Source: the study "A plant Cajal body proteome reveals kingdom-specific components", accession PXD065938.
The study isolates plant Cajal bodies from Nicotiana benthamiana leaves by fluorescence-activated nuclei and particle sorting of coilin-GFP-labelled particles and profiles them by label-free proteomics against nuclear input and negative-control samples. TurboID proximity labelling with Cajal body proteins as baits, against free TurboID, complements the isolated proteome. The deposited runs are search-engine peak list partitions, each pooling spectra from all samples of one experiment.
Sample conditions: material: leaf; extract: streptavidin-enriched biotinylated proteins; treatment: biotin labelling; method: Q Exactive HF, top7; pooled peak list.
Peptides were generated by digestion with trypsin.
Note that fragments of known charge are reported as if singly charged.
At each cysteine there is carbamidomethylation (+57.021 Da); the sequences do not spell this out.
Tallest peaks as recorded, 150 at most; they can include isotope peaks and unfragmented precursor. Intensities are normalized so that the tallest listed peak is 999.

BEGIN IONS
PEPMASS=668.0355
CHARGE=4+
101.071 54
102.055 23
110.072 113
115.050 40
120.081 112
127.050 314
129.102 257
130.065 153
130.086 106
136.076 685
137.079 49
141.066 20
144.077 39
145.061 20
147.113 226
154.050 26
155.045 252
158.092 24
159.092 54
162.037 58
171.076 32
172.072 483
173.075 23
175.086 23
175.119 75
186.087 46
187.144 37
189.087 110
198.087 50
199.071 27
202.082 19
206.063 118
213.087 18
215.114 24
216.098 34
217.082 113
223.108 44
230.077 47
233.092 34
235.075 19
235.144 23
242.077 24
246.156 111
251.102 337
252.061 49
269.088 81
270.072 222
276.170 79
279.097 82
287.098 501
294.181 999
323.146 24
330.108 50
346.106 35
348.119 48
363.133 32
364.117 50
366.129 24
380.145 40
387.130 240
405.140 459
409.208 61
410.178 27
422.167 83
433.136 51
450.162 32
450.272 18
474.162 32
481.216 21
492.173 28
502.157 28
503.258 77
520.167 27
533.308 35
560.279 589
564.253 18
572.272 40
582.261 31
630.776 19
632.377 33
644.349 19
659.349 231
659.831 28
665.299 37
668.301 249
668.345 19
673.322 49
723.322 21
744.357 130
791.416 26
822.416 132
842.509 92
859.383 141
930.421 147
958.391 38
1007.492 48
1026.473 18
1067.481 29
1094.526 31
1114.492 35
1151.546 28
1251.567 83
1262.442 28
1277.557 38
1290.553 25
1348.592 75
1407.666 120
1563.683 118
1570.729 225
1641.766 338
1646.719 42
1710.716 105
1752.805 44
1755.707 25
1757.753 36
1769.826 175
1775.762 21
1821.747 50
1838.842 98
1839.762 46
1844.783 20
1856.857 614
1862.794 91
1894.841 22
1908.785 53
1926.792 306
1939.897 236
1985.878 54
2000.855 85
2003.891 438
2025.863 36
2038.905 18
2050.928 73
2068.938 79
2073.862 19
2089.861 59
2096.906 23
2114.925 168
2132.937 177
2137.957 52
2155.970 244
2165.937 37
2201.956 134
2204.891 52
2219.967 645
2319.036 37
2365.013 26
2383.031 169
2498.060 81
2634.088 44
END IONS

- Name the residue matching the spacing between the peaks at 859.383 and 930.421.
  For a gap of 71.038, the match is alanine (A), with residue mass 71.037.

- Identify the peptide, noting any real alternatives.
  GNDYSEM[+15.9949]SQAYRPSHADATYDFK
Confidence: 0.99
Not ruled out: none close

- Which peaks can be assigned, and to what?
  294.181: y2
136.076: imm Y
2219.967: y19
1856.857: y16
287.098: b3
172.072: b2
2003.891: y17
1641.766: y14
251.102: int(YS)
129.102: y1-H2O
155.045: b2-NH3
2155.970: y19-CH4SO
1939.897: y17-CH4SO
147.113: y1
1570.729: y13
270.072: b3-NH3
2132.937: y18
1769.826: y15
2383.031: y20
2114.925: y18-H2O
930.421: y8
859.383: y7
2201.956: y19-H2O
744.357: y6
1407.666: y12
110.072: imm H
217.082: int(SE)
120.081: imm F
189.087: int(SE-CO)
130.086: y1-NH3
1838.842: y16-H2O
422.167: a4
1251.567: y11
279.097: int(DY)
2498.060: y21
269.088: b3-H2O
2068.938: y18-CH4SO
276.170: y2-H2O
409.208: y3
101.071: imm Q
1985.878: y17-H2O
433.136: b4-NH3
198.087: int(SQ-H2O)
364.117: int(SEM[+15.9949])
673.322: y5
137.079: imm Y isotope
348.119: int(DYS-H2O)
230.077: int(ND)
1752.805: y15-NH3
223.108: int(YS-CO)
572.272: y4
380.145: int(YSE)
144.077: a2
2319.036: y20-CH4SO
346.106: int(SEM[+15.9949]-H2O)
233.092: int(YS-H2O)
216.098: int(SQ)
450.162: b4
363.133: int(M[+15.9949]SQ)
1067.481: y9
492.173: int(EM[+15.9949]SQ)
520.167: b5-NH3
199.071: int(SE-H2O)
2365.013: y20-H2O
366.129: int(DYS)
173.075: b2 isotope
102.055: imm E
235.075: int(M[+15.9949]S)
202.082: int(ND-CO)

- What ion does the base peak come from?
  The peak at m/z 294.181 comes from y2, that is, the last 2 residues (FK), charge 1+.

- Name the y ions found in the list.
  y1, y2, y3, y4, y5, y6, y7, y8, y9, y11, y12, y13, y14, y15, y16, y17, y18, y19, y20 and y21.